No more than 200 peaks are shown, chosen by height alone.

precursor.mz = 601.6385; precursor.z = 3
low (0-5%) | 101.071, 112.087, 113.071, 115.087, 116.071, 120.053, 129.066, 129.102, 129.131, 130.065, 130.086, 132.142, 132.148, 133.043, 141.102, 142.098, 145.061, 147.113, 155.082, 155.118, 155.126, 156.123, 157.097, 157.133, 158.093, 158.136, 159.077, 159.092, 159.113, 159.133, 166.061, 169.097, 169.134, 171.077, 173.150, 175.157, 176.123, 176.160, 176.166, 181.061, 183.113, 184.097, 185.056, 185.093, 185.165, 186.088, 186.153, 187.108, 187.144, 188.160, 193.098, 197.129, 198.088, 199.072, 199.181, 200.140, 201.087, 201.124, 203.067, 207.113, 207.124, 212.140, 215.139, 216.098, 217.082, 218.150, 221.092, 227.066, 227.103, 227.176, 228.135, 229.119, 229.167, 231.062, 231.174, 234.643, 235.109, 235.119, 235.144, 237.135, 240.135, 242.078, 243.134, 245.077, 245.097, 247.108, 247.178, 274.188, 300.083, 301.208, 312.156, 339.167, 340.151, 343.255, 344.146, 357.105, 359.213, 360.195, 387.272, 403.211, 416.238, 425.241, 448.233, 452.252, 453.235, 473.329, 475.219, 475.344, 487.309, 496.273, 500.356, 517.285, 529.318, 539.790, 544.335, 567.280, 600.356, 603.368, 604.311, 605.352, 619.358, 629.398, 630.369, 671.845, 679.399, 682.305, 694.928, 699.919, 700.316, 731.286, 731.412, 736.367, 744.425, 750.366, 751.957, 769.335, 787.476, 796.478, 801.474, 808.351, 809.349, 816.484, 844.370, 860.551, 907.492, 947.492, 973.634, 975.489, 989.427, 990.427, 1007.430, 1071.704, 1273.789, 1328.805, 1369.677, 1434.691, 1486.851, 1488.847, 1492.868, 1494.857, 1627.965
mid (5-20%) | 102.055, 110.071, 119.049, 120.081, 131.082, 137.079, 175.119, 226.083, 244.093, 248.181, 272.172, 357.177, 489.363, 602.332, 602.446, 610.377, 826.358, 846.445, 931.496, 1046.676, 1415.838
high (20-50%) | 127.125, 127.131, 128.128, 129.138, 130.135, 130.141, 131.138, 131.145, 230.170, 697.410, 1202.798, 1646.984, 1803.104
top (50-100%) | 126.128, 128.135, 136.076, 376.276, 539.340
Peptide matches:
- QDILDDSGYVSAYK(tmt) (almost certain, 99%)
PTMs: a TMT 6/10/11-plex tag on K14 | Source protein: Tubulin polymerization-promoting protein family member 3 (TPPP3, Q9BW30) | Organism: Homo sapiens | Neutral mass: 1801.894 Da | Order taken from the database: Q1-D2, L4-D6, S7-G8
Annotated peaks:
* 101.071 = a1
* 126.128 = reporter ion
* 127.125 = reporter ion
* 127.131 = reporter ion
* 128.128 = reporter ion
* 128.135 = reporter ion
* 129.131 = reporter ion
* 129.138 = reporter ion
* 130.135 = reporter ion
* 130.141 = reporter ion
* 131.082 = internal SA-CO
* 131.138 = reporter ion
* 131.145 = reporter ion
* 132.142 = reporter ion isotope
* 132.148 = reporter ion isotope
* 136.076 = imm Y
* 137.079 = imm Y isotope
* 145.061 = internal SG
* 159.077 = internal SA
* 159.113 = internal VS-CO
* 169.097 = internal VS-H2O
* 185.056 = internal DS-H2O
* 187.108 = internal VS
* 193.098 = internal GY-CO
* 199.181 = internal IL-CO
* 201.124 = internal DI-CO
* 203.067 = internal DS
* 207.113 = internal AY-CO
* 216.098 = a2
* 221.092 = internal GY
* 226.083 = b2-H2O
* 227.066 = b2-NH3
* 227.176 = internal IL
* 229.119 = internal DI
* 230.170 = cleaved tag
* 231.062 = internal DD
* 231.174 = cleaved tag isotope
* 235.109 = internal AY
* 244.093 = b2
* 245.097 = b2 isotope
* 339.167 = b3-H2O
* 340.151 = b3-NH3
* 344.146 = internal LDD
* 357.177 = b3
* 376.276 = y1
* 452.252 = b4-H2O
* 453.235 = b4-NH3
* 539.340 = y2
* 567.280 = b5-H2O
* 610.377 = y3
* 679.399 = y4-H2O
* 682.305 = b6-H2O
* 697.410 = y4
* 700.316 = b6
* 769.335 = b7-H2O
* 796.478 = y5
* 826.358 = b8-H2O
* 844.370 = b8
* 989.427 = b9-H2O
* 990.427 = b9-H2O isotope
* 1007.430 = b9

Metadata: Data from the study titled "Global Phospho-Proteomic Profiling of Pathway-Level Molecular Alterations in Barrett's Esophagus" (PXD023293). Sample organism: Homo sapiens. Sample details: material: esophageal biopsy; multiplexed: Barrett's esophagus, paired adjacent normal and non-Barrett's control biopsies. Proteolysis was carried out with trypsin. The instrument used was Q Exactive HF-X. These are deconvoluted peaks, so an ion of higher charge, the precursor included, can appear at its 1+ m/z.